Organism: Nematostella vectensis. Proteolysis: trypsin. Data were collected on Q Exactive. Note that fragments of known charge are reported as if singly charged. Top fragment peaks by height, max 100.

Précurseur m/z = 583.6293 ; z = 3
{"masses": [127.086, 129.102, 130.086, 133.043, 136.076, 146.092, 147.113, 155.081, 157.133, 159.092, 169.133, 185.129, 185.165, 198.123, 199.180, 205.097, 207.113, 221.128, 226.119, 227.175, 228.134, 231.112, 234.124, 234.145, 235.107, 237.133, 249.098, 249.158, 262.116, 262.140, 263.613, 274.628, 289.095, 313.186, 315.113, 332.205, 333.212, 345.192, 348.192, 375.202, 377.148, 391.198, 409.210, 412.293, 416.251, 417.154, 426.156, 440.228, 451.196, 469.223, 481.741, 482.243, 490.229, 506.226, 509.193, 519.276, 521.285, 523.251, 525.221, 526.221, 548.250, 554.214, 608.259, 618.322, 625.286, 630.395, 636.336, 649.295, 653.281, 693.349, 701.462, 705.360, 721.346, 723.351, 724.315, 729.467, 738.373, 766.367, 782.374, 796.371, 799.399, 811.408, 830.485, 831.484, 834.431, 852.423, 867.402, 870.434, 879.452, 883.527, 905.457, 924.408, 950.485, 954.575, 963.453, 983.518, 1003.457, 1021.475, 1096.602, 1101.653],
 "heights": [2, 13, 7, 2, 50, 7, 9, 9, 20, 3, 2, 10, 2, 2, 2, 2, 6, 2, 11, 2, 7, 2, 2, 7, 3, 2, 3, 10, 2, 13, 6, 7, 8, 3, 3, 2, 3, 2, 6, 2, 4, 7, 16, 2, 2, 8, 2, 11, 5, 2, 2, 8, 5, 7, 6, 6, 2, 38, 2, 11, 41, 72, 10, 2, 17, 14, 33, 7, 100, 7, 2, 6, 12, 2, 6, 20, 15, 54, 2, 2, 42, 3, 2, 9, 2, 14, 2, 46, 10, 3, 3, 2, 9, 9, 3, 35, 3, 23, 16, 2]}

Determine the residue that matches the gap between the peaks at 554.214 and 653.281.
Subtraction gives 99.067, which matches the residue mass of valine (V) (99.068).

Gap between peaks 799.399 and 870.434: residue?
Spacing 71.035 -> alanine (A), residue mass 71.037.

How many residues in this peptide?
Its length is 14 residues.

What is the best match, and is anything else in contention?
[Carbamidomethyl]-AC[Carbamidomethyl]QHVILAYLNFDK
Match confidence: high, 90%
Alternatives: none

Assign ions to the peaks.
147.113 [y1], 262.140 [y2], 409.210 [y3], 523.251 [y4], 636.336 [y5], 799.399 [y6], 870.434 [y7], 983.518 [y8], 1096.602 [y9], 289.095 [b2], 417.154 [b3], 554.214 [b4], 653.281 [b5], 766.367 [b6], 879.452 [b7], 440.228 [b7++], 950.485 [b8], 129.102 [y1-H2O], 130.086 [y1-NH3], 391.198 [y3-H2O], 506.226 [y4-NH3], 618.322 [y5-H2O], 782.374 [y6-NH3], 852.423 [y7-H2O], 526.221 [a4], 625.286 [a5], 738.373 [a6], 157.133 [LA-CO internal], 185.129 [LA internal], 199.180 [IL-CO internal], 207.113 [AY-CO internal], 227.175 [IL internal], 228.134 [LN internal], 235.107 [AY internal], 237.133 [HV internal], 348.192 [LAY internal], 375.202 [LNF internal], 377.148 [NFD internal], 426.156 [C[Carbamidomethyl]QH internal], 490.229 [LNFD internal], 525.221 [C[Carbamidomethyl]QHV internal], 133.043 [imm. C(cam)], 136.076 [imm. Y]

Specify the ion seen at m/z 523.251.
m/z 523.251 = y4; the last 4 residues (NFDK), charge 1+.

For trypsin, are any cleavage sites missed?
No, none.

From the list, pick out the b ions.
b2, b3, b4, b5, b6, b7 and b8.